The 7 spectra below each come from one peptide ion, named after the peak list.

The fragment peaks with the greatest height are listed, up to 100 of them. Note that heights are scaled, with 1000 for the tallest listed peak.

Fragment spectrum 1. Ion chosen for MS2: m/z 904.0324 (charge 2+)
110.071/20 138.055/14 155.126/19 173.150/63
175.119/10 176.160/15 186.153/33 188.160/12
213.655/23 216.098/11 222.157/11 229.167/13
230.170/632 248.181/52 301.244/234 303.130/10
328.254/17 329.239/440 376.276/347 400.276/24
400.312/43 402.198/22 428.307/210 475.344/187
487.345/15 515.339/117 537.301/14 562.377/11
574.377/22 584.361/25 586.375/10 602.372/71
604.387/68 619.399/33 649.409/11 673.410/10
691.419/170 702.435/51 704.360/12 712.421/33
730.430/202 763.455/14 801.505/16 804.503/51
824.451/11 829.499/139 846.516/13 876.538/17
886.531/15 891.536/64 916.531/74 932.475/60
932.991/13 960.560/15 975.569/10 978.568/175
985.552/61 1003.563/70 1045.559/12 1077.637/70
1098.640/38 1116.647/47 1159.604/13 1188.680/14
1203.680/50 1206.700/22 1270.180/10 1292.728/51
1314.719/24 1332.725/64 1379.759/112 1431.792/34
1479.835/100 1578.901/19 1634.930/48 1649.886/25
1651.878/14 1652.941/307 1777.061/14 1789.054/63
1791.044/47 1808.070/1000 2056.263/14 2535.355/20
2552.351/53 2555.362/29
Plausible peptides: {"[TMT6plex]-VVSSQVSSISEVK[TMT6plex]": "99%"}
Precursor mass error: -0.1 ppm
Matched intensity: 63%
Explained peaks: 216.098 internal SQ; 230.170 cleaved tag; 301.244 a1; 303.130 internal SSQ; 329.239 b1; 376.276 y1; 400.312 a2; 402.198 internal VSSQ; 428.307 b2; 475.344 y2; 487.345 a3; 515.339 b3; 574.377 a4; 584.361 b4-H2O; 586.375 y3-H2O; 602.372 b4; 604.387 y3; 673.410 y4-H2O; 691.419 y4; 702.435 a5; 712.421 b5-H2O; 730.430 b5; 801.505 a6; 804.503 y5; 829.499 b6; 891.536 y6; 916.531 b7; 960.560 y7-H2O; 975.569 a8; 978.568 y7; 985.552 b8-H2O; 1003.563 b8; 1077.637 y8; 1098.640 b9-H2O; 1116.647 b9; 1203.680 b10; 1292.728 y10; 1314.719 b11-H2O; 1332.725 b11; 1379.759 y11; 1431.792 b12

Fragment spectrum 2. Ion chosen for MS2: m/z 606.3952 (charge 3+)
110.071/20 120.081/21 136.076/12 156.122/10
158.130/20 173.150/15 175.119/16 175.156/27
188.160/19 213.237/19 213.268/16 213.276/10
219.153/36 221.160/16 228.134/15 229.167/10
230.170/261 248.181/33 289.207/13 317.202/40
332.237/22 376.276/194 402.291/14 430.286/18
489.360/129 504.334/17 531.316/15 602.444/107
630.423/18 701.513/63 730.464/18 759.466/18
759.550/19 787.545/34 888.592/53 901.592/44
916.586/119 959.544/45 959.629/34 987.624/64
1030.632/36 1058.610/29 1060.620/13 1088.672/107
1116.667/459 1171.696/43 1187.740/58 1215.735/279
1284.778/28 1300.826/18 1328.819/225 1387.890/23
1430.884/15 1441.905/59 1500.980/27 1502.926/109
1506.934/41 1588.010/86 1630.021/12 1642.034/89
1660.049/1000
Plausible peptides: {"[TMT6plex]-SLK[TMT6plex]EAEVLLK[TMT6plex]": "99%"}
Precursor mass error: -0.2 ppm
Matched intensity: 56%
Explained peaks: 230.170 cleaved tag; 289.207 a1; 317.202 b1; 376.276 y1; 402.291 a2; 430.286 b2; 489.360 y2; 602.444 y3; 701.513 y4; 759.550 a3; 787.545 b3; 888.592 a4; 901.592 y6; 916.586 b4; 959.629 a5; 987.624 b5; 1030.632 y7; 1088.672 a6; 1116.667 b6; 1187.740 a7; 1215.735 b7; 1300.826 a8; 1328.819 b8; 1387.890 y8; 1441.905 b9; 1500.980 y9

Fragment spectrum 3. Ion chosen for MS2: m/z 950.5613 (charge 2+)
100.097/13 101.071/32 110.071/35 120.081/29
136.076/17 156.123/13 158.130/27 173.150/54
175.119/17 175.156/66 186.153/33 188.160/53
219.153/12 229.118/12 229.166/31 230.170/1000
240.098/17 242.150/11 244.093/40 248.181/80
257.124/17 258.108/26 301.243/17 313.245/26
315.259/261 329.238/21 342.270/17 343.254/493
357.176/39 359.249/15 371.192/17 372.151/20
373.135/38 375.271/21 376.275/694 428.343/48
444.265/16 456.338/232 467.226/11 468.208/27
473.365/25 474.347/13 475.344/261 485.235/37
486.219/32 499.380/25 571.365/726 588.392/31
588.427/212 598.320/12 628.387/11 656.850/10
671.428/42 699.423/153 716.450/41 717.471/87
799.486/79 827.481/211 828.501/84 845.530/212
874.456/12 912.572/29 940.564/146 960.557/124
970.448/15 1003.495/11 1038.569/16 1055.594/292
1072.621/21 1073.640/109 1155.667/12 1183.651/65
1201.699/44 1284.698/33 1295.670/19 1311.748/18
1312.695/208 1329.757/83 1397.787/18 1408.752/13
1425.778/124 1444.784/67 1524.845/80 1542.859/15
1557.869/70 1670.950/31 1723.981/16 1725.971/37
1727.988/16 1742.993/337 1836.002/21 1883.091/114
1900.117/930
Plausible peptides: {"[TMT6plex]-LLDQQLDQELVK[TMT6plex]": "99%"}
Precursor mass error: -0.1 ppm
Matched intensity: 84%
Explained peaks: 101.071 imm Q; 229.118 internal LD; 230.170 cleaved tag; 240.098 internal QE-H2O; 242.150 internal QL; 244.093 internal DQ; 257.124 internal QQ; 258.108 internal QE; 315.259 a1; 343.254 b1; 357.176 internal LDQ; 359.249 y1-NH3; 371.192 internal QEL; 372.151 internal DQQ; 373.135 internal DQE; 376.275 y1; 428.343 a2; 456.338 b2; 475.344 y2; 485.235 internal LDQQ; 486.219 internal LDQE; 571.365 b3; 588.427 y3; 671.428 a4; 699.423 b4; 717.471 y4; 799.486 a5; 827.481 b5; 828.501 y5-NH3; 845.530 y5; 912.572 a6; 940.564 b6; 960.557 y6; 1038.569 b7-NH3; 1055.594 b7; 1073.640 y7; 1183.651 b8; 1201.699 y8; 1284.698 a9; 1295.670 b9-NH3; 1311.748 y9-H2O; 1312.695 b9; 1329.757 y9; 1397.787 a10; 1408.752 b10-NH3; 1425.778 b10; 1444.784 y10; 1524.845 b11; 1557.869 y11; 1900.117 precursor

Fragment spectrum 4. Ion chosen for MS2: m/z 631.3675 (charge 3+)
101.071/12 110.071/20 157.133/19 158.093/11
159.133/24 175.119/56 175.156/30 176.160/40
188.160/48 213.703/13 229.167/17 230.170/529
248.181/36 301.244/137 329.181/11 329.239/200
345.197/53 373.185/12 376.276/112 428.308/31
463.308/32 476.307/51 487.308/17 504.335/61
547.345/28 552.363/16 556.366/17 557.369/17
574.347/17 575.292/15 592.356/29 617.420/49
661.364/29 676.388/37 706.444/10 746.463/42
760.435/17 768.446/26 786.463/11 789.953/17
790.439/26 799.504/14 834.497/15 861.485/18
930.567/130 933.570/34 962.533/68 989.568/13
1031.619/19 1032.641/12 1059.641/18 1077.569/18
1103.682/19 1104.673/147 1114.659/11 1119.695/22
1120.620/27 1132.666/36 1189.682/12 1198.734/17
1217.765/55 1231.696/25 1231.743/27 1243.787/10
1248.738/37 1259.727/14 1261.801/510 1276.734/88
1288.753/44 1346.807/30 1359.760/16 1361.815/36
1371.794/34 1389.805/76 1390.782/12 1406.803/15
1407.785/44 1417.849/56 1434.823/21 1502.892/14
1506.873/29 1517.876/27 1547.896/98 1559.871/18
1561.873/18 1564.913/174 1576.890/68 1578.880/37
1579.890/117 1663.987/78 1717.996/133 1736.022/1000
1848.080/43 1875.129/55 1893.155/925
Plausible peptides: {"[TMT6plex]-DIK[TMT6plex]DTTVGTLSQR": "90%"}
Precursor mass error: +1.4 ppm
Matched intensity: 25%
Explained peaks: 101.071 imm Q; 158.093 y1-NH3; 175.119 y1; 230.170 cleaved tag; 345.197 b1; 373.185 y3-NH3; 661.364 y6; 760.435 y7; 786.463 b11-H2O 2+; 861.485 y8; 930.567 b4; 962.533 y9; 1031.619 b5; 1077.569 y10; 1104.673 a6; 1114.659 b6-H2O; 1132.666 b6; 1231.743 b7; 1288.753 b8; 1361.815 a9; 1371.794 b9-H2O; 1389.805 b9; 1434.823 y11; 1502.892 b10; 1547.896 y12; 1717.996 b12

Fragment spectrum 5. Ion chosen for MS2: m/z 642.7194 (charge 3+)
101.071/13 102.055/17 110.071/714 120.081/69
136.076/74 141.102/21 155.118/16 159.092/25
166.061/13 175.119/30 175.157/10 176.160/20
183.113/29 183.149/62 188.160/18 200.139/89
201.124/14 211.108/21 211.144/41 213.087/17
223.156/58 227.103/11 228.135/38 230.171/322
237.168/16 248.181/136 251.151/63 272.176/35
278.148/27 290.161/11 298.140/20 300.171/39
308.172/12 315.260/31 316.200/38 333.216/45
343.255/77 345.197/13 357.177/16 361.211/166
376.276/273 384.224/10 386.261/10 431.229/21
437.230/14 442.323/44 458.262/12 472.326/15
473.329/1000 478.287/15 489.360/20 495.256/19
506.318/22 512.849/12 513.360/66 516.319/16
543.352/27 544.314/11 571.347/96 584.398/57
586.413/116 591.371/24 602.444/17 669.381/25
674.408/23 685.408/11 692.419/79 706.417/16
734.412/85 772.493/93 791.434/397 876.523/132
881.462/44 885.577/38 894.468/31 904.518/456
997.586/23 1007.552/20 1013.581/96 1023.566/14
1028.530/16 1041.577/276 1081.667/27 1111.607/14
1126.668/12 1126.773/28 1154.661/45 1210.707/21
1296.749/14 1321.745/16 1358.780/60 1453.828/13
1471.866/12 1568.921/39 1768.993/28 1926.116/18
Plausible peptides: {"[TMT6plex]-MPLYGLHLWLPK[TMT6plex]": "99%"}
Precursor mass error: -0.2 ppm
Matched intensity: 74%
Explained peaks: 110.071 imm H; 136.076 imm Y; 159.092 imm W; 183.149 internal PL-CO; 211.144 internal PL; 223.156 internal LH-CO; 230.171 cleaved tag; 237.168 y2 2+; 251.151 internal LH; 272.176 internal LW-CO; 300.171 internal LW; 308.172 internal GLH; 333.216 a1; 361.211 b1; 376.276 y1; 431.229 internal PLYG; 437.230 internal HLW; 458.262 b2; 473.329 y2; 543.352 a3; 544.314 internal PLYGL; 571.347 b3; 586.413 y3; 706.417 a4; 734.412 b4; 772.493 y4; 791.434 b5; 876.523 a6; 885.577 y5; 904.518 b6; 1013.581 a7; 1023.566 b7-H2O; 1041.577 b7; 1126.668 a8; 1154.661 b8; 1453.828 b10

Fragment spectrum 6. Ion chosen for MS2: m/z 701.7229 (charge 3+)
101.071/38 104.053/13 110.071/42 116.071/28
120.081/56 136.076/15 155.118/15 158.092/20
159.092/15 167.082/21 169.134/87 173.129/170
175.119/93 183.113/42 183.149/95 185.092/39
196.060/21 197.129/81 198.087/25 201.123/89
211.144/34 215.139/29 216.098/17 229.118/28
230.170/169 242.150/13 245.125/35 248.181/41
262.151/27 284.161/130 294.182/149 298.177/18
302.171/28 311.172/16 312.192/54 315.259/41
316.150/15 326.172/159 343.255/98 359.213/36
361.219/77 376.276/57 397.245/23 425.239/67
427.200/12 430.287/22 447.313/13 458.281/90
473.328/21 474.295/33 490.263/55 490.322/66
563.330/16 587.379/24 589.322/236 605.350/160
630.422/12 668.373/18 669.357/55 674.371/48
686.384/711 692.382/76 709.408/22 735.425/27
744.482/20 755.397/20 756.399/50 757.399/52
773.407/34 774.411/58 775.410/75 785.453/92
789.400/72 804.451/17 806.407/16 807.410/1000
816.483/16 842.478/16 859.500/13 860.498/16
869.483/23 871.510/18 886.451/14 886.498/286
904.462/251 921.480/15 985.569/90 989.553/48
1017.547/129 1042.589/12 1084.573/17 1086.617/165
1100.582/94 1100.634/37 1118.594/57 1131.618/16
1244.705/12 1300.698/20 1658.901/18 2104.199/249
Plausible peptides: {"[TMT6plex]-LFDSDPITVTVPVEVSR": "99%"}
Precursor mass error: +0.3 ppm
Matched intensity: 75%
Explained peaks: 120.081 imm F; 158.092 y1-NH3; 169.134 internal VP-CO; 173.129 internal TV-CO; 175.119 y1; 183.113 internal TV-H2O; 183.149 internal PI-CO; 197.129 internal VP; 201.123 internal TV; 211.144 internal PI; 215.139 internal IT; 229.118 internal VE; 230.170 cleaved tag; 245.125 y2-NH3; 262.151 y2; 284.161 internal TVT-H2O; 294.182 internal PIT-H2O; 298.177 internal TVP; 302.171 internal TVT; 312.192 internal PIT; 315.259 a1; 316.150 internal EVS; 326.172 internal DPI; 343.255 b1; 361.219 y3; 397.245 internal VTVP; 425.239 internal VPVE; 490.263 y4; 490.322 b2; 605.350 b3; 668.373 y6-H2O; 669.357 y6-NH3; 674.371 b4-H2O; 686.384 y6; 692.382 b4; 785.453 y7; 789.400 b5-H2O; 807.410 b5; 886.451 b6-H2O; 886.498 y8; 904.462 b6; 985.569 y9; 989.553 a7; 1017.547 b7; 1086.617 y10; 1100.582 b8-H2O; 1118.594 b8; 1300.698 b10-H2O

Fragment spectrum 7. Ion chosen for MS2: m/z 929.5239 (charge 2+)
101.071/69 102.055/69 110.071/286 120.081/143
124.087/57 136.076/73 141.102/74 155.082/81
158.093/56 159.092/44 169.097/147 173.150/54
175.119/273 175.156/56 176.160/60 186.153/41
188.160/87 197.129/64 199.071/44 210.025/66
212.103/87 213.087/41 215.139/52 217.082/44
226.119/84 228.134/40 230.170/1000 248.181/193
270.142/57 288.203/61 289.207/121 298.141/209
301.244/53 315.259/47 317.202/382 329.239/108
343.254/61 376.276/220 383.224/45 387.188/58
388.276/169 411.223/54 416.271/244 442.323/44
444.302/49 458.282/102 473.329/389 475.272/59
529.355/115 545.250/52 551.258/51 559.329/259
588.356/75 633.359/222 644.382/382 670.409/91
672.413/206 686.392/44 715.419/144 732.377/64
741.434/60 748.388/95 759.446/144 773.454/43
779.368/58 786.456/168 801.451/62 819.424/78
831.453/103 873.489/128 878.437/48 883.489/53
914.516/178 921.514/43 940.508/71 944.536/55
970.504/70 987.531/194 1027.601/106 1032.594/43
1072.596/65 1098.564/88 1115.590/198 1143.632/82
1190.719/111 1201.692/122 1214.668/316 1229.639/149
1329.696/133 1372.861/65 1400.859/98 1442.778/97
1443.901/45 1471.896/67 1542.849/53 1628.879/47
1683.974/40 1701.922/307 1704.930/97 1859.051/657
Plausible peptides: {"[TMT6plex]-SVLDAAQIVGLNC[Carbamidomethyl]LR": "99%"}
Precursor mass error: -0.7 ppm
Matched intensity: 36%
Explained peaks: 101.071 imm Q; 158.093 y1-NH3; 175.119 y1; 230.170 cleaved tag; 288.203 y2; 289.207 a1; 317.202 b1; 388.276 a2; 416.271 b2; 529.355 b3; 545.250 y4-NH3; 644.382 b4; 715.419 b5; 732.377 y6; 786.456 b6; 831.453 y7; 914.516 b7; 944.536 y8; 1027.601 b8; 1072.596 y9; 1143.632 y10; 1214.668 y11; 1329.696 y12; 1442.778 y13

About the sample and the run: Species: Homo sapiens. Digestion: trypsin. Spectra from Q Exactive HF-X. Peaks come from MaxQuant's processed lists, in which most multiply charged fragments are given as 1+.